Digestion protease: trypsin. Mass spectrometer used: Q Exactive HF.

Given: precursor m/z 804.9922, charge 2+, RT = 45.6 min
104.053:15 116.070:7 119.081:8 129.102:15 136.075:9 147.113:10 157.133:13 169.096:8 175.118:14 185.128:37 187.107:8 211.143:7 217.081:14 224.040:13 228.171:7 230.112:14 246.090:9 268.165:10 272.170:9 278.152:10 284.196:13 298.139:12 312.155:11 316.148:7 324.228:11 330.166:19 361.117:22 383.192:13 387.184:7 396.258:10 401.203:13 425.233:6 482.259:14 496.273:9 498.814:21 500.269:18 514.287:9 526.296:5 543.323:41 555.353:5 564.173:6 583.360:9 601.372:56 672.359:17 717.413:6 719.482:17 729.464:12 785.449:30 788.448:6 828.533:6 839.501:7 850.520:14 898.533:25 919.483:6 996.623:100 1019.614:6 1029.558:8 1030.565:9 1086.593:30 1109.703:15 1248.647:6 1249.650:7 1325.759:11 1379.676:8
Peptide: LAVSELPAVKPLLMK (firm, 99%)
Molecular formula: C75H133N17O19S; Calculated monoisotopic mass: 1607.9684 Da; Matched intensity: 48%; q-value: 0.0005; Measured neutral mass: 1607.970 Da; Order not shown by the fragments: L1-A2, S4-E5, P7-A8, P11-L13
Matched peaks:
104.053: M immonium
129.102: y1-H2O
147.113: y1
157.133: a2
185.128: b2
268.165: internal-PAV
278.152: y2
284.196: b3
298.139: internal-VSE-H2O
312.155: internal-SEL-H2O
316.148: internal-VSE
324.228: internal-PLL
330.166: internal-SEL
387.184: internal-AVSE
396.258: internal-PAVK
482.259: b5-H2O
498.814: y9²⁺
500.269: b5
555.353: y10²⁺
601.372: y5
729.464: y6
828.533: y7
996.623: y9
1109.703: y10